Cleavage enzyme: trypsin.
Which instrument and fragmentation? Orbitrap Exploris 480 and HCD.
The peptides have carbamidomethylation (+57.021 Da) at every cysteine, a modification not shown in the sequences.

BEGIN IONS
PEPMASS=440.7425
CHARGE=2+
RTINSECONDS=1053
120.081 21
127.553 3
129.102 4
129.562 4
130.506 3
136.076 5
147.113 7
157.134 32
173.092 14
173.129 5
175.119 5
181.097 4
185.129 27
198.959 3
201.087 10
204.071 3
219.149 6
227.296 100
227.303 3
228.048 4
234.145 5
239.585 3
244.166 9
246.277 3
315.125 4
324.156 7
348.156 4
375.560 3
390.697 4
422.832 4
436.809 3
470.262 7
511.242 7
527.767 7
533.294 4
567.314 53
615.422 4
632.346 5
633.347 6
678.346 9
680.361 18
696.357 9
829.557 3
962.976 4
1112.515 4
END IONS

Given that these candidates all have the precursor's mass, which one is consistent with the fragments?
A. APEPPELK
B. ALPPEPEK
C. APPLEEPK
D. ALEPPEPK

D, sequence ALEPPEPK.

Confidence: 0.99
Labelled peaks: 147.11 (y1), 244.17 (y2), 470.26 (y4), 567.31 (y5), 696.36 (y6), 185.13 (b2), 129.10 (y1-H2O), 678.35 (y6-H2O), 157.13 (a2), 324.16 (int EPP)